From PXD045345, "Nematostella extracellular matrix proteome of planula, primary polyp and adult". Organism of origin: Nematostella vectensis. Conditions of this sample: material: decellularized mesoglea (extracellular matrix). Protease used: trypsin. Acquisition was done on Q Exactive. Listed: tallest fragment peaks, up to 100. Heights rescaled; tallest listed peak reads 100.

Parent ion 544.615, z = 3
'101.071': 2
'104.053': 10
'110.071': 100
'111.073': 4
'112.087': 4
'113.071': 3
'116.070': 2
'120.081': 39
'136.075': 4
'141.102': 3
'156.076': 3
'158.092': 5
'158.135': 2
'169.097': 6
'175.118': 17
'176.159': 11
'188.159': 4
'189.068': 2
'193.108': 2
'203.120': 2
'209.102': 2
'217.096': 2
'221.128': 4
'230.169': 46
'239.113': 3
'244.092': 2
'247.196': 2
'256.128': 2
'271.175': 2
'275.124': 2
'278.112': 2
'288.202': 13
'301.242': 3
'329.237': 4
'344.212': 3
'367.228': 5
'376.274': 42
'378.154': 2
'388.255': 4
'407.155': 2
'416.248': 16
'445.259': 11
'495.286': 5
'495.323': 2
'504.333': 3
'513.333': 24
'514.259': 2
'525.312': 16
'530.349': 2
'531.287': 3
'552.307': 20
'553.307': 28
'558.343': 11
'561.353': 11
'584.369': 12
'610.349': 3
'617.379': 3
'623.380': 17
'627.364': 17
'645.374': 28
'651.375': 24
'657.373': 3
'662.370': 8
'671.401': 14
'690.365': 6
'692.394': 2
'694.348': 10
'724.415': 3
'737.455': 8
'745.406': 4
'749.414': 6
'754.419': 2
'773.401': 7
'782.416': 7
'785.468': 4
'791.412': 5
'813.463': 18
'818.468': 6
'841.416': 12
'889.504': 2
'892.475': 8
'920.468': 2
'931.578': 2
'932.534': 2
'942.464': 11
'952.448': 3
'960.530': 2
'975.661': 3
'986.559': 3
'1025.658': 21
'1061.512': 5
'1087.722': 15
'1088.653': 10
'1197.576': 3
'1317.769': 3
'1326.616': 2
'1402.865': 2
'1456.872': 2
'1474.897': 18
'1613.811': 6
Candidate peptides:
1. [+229.1629]-WHHTFYNELR (99%)
Elemental formula: C74[13C]4H107N20[15N]O18; Theoretical neutral mass: 1630.8207 Da; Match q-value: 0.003; Neutral mass: 1630.823 Da; Peptide ends: one end was not made by the enzyme
Annotation:
110.071	imm. H
111.073	imm. H M+1
112.087	imm. R-NH3
120.081	imm. F
136.075	imm. Y
158.092	y1-NH3
175.118	y1
230.169	intact tag
271.175	y2-NH3
288.202	y2
388.255	a1
407.155	internal-YNE
416.248	b1
514.259	y4-NH3
525.312	a2
531.287	y4
553.307	b2
662.370	a3
690.365	b3
694.348	y5
773.401	b4-H2O
791.412	b4
841.416	y6
920.468	b5-H2O
942.464	y7
1061.512	y8-H2O
1197.576	b7-H2O
1326.616	b8-H2O